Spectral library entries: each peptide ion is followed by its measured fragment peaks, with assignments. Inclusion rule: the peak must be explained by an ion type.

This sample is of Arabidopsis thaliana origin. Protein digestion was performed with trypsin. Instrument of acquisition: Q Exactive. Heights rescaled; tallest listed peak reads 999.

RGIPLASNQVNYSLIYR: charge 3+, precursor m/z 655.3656
327.208	123	b3
405.235	57	b8++
469.266	117	b9++
537.348	252	b5
564.353	87	y4
608.386	316	b6
611.315	20	int PLASNQ
651.385	230	y5
657.355	30	b12++
667.429	52	a7
677.415	58	b7-H2O
695.428	182	b7
781.465	43	a8
809.473	156	b8
814.451	256	y6
909.524	152	a9
911.468	117	y7-NH3
920.502	58	b9-NH3
928.493	999	y7
937.525	377	b9
1008.598	59	a10
1027.562	404	y8
1036.585	114	b10
1138.598	64	y9-NH3
1150.633	66	b11
1155.612	69	y9
How sure: 99%

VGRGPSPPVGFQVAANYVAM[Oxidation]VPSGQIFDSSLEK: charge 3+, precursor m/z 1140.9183
536.292	14	b6-H2O
554.304	31	b6
563.305	26	y5
590.319	32	b12++
639.856	31	b13++
675.374	34	b14++
678.334	17	y6
703.864	10	y13++
710.892	34	b15++
767.917	45	b16++
819.488	11	a9
825.403	58	y7
840.432	24	b17-H2O++
847.480	38	b9
849.445	183	b17++
890.468	15	b18-NH3++
898.981	64	b18++
904.503	10	b10
925.989	20	b19-NH3++
934.500	69	b19++
938.484	20	y8
999.505	22	b20-NH3++
1008.014	93	b20++
1051.574	38	b11
1057.548	48	b21++
1119.578	49	prec-CH4SO+++
1123.573	41	y10
1179.629	64	b12
1210.609	48	y11
1278.697	64	b13
1289.642	60	y12-H2O
1307.653	999	y12
1349.727	68	b14
1406.723	135	y13
1420.773	57	b15
1489.767	38	y14-CH4SO
1534.826	81	b16
1553.750	84	y14
1560.792	105	y15-CH4SO
1624.794	248	y15
1697.886	79	b17
1723.868	115	y16
1768.945	51	a18
1796.938	100	b18
1867.970	57	b19
2114.079	96	b21
How sure: 99%

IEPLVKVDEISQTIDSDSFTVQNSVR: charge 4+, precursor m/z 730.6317
475.265	323	y4
537.382	42	int PLVKV
552.345	89	b5
586.296	166	y5-NH3
603.323	866	y5
702.393	656	y6
803.443	999	y7
894.533	402	b8
950.510	329	y8
1023.570	123	b9
1037.534	334	y9
1136.657	191	b10
1152.562	206	y10
1239.605	255	y11
1336.618	214	y12-H2O
1354.636	755	y12
How sure: 99%